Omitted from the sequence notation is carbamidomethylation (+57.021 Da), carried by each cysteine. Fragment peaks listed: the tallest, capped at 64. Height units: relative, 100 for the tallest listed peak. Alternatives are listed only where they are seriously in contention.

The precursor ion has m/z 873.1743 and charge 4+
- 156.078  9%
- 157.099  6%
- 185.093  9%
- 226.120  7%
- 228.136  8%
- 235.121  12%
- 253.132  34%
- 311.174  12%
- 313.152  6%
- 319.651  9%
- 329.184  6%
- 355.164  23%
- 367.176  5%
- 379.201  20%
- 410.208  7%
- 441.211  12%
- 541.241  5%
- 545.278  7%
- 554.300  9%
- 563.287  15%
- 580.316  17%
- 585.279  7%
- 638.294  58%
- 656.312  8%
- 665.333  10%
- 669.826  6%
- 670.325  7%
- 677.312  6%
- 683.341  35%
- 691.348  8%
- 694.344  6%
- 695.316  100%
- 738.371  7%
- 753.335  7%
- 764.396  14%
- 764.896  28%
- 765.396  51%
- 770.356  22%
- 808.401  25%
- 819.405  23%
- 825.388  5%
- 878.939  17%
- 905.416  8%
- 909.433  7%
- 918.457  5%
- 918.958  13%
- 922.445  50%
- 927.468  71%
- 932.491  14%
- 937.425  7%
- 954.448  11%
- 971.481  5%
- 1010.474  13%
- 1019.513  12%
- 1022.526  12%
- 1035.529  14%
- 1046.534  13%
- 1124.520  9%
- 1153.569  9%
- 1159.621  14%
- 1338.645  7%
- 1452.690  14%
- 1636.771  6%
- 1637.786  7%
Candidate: ISQPQEPELMNANPSPPPSPSQQINLGPSSNPH, probability 99%
Modifications: none | Matched intensity: 72% | Bond coverage: 20 of 32 | Protein match: Serine/threonine-protein kinase Sgk1 (SGK1, O00141) | Position in protein: 60-92 | Observed mass: 3488.668 Da | Order not fixed by the main ion series: I1-Q3, P4-Q5, P7-E8, N11-A12, P14-S15, P17-S19, P20-Q23
Marked peaks: 156.078 is y1; 157.099 is internal-PS-CO; 185.093 is internal-PS; 226.120 is internal-QP; 228.136 is internal-IN; 235.121 is y2-H2O; 253.132 is y2; 311.174 is b3-H2O; 313.152 is internal-SQP; 319.651 is y6^2; 329.184 is b3; 355.164 is internal-PQE; 367.176 is y3; 379.201 is internal-PSPP; 441.211 is internal-SQPQ; 541.241 is y5; 554.300 is b5; 563.287 is internal-PSPPPS; 585.279 is internal-PELMN; 638.294 is y6; 656.312 is internal-PELMNA; 665.333 is b6-H2O; 677.312 is y7-H2O; 683.341 is b6; 694.344 is internal-PQEPEL; 695.316 is y7; 738.371 is y14^2; 808.401 is y8; 878.939 is y17^2; 905.416 is y9-NH3; 909.433 is b8; 918.457 is y18-H2O^2; 918.958 is y18-NH3^2; 922.445 is y9; 927.468 is y18^2; 1019.513 is y20^2; 1022.526 is b9; 1035.529 is y10; 1153.569 is b10; 1338.645 is b12; 1452.690 is b13; 1636.771 is b15; 1637.786 is b15 isotope

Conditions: Sampled organism(s): Homo sapiens. MS/MS fragmentation: HCD.